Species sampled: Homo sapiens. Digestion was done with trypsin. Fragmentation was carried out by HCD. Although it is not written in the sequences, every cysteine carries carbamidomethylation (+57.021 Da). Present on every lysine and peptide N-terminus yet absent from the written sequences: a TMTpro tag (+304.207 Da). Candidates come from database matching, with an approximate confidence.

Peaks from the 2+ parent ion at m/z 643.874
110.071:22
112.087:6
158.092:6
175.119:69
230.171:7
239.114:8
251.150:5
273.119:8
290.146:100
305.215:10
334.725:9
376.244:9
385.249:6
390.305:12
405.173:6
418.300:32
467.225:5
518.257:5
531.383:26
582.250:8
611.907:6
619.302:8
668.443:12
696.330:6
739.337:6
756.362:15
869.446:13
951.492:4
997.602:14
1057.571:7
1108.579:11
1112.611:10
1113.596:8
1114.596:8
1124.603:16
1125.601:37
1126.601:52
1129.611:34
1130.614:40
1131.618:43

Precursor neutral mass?
1285.733 Da, where the mass equals 2 times (m/z − 1.00728).

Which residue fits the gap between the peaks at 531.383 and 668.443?
The difference is 137.060, which corresponds to histidine (H), residue mass 137.059.

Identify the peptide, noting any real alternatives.
- LIHTLDDR (99%)

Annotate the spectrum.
{"110.071": "immonium H", "112.087": "immonium R-NH3", "158.092": "y1-NH3", "175.119": "y1", "239.114": "int HT", "251.150": "int IH", "273.119": "y2-NH3", "290.146": "y2", "305.215": "cleaved tag", "376.244": "b4-H2O²⁺", "385.249": "b4²⁺", "390.305": "a1", "405.173": "y3", "418.300": "b1", "467.225": "int HTLD", "518.257": "y4", "531.383": "b2", "619.302": "y5", "668.443": "b3", "739.337": "y6-NH3", "756.362": "y6", "869.446": "y7", "997.602": "b6", "1112.611": "b7"}

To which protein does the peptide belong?
Serrate RNA effector molecule homolog (SRRT, Q9BXP5), residues 527 to 534.